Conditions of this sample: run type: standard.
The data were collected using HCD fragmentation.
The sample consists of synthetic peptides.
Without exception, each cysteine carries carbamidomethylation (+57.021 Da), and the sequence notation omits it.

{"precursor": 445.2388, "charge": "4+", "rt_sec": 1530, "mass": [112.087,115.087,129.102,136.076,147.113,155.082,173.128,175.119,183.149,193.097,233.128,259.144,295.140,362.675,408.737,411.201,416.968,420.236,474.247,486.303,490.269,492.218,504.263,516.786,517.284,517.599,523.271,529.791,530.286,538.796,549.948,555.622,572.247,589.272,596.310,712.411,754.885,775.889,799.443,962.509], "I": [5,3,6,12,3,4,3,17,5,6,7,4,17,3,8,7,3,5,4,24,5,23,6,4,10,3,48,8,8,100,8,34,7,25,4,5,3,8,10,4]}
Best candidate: LPGYRDPYSSRPLTR
Confidence: 99%
Close rivals: n/a
Measured neutral mass: 1776.926 Da
Residues whose order the peaks leave open: Y4-R5, S9-R11, P12-T14
Assignments: 112.087 -> imm R-17, 136.076 -> imm Y, 155.082 -> PG internal, 175.119 -> y(1), 183.149 -> a(2), 408.737 -> y(7)^2, 416.968 -> y(14)^4, 474.247 -> PGYR internal, 486.303 -> y(4), 490.269 -> y(8)^2, 492.218 -> GYRD internal, 504.263 -> y(12)^3, 523.271 -> y(13)^3, 529.791 -> y(9)-18^2, 530.286 -> y(9)-17^2, 538.796 -> y(9)^2, 555.622 -> y(14)^3, 589.272 -> PGYRD internal, 596.310 -> y(10)^2, 712.411 -> y(6)-17, 775.889 -> y(13)-17^2, 799.443 -> y(7)-17, 962.509 -> y(8)-17